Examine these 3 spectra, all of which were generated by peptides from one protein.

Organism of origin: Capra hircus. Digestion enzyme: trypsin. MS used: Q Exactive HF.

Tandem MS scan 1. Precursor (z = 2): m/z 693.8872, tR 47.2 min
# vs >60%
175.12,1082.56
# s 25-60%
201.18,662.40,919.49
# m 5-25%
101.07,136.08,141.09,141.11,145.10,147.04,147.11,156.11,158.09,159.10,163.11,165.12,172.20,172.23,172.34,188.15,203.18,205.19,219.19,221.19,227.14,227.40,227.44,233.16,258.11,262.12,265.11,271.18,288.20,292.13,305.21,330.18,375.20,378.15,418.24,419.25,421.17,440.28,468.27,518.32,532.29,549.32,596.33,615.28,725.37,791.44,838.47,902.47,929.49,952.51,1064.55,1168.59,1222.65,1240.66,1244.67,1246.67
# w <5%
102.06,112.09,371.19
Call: (itraq8)-YQELNFLR [0.99]
Peak labels:
101.07 imm(Q)
102.06 imm(E)
112.09 imm(R-NH3)
136.08 imm(Y)
158.09 y_1-NH3
175.12 y_1
258.11 QE internal
262.12 NF internal
271.18 y_2-NH3
288.20 y_2
371.19 QEL internal
375.20 LNF internal
418.24 y_3-NH3
440.28 a_1
468.27 b_1
532.29 y_4-NH3
549.32 y_4
596.33 b_2
662.40 y_5
725.37 b_3
791.44 y_6
838.47 b_4
902.47 y_7-NH3
919.49 y_7
952.51 b_5
1082.56 b_6-NH3

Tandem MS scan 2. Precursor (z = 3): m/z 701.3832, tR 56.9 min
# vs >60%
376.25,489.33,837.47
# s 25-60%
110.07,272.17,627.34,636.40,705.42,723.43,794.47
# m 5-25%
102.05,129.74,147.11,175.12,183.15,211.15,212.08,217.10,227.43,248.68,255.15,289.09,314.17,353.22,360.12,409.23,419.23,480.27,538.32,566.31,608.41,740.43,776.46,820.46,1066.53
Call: (itraq8)-AIFSALENDPLFAHPR [0.99]
Peak labels:
102.05 imm(E)
110.07 imm(H)
175.12 y_1
183.15 PL-CO internal
211.15 PL internal
255.15 y_2-NH3
272.17 y_2
314.17 y_5^2+
376.25 b_1
409.23 y_3
419.23 IFSA internal
480.27 y_4
489.33 b_2
566.31 PLFAH internal
608.41 a_3
627.34 y_5
636.40 b_3
705.42 b_4-H2O
723.43 b_4
740.43 y_6
776.46 b_5-H2O
794.47 b_5
820.46 y_7-NH3
837.47 y_7
1066.53 y_9

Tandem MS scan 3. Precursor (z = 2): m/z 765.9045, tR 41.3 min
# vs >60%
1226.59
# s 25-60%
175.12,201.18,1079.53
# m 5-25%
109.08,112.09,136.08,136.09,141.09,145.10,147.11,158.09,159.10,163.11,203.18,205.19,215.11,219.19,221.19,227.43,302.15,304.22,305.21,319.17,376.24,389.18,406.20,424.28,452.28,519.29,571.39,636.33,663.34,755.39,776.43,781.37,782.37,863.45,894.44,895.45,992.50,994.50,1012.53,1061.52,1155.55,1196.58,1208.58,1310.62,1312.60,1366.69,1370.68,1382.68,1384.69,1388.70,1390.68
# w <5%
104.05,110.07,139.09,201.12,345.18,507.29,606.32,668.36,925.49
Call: (itraq8)-FSESLGSLSSGR [0.99]
Peak labels:
112.09 imm(R-NH3)
158.09 y_1-NH3
175.12 y_1
215.11 y_2-NH3
302.15 y_3-NH3
319.17 y_3
345.18 SLGS internal
389.18 y_4-NH3
406.20 y_4
424.28 a_1
452.28 b_1
519.29 y_5
606.32 y_6
663.34 y_7
668.36 b_3
755.39 b_4
776.43 y_8
863.45 y_9
925.49 b_6
992.50 y_10
1012.53 b_7
1061.52 y_11-H2O
1079.53 y_11

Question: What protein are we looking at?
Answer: Acyl-coenzyme A oxidase (ACOX3, A0A452EQC3).

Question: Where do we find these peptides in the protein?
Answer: AIFSALENDPLFAHPR (50-65), YQELNFLR (74-81), FSESLGSLSSGR (297-308).

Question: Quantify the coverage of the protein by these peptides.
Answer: covered=36; length=700 residues; coverage=5%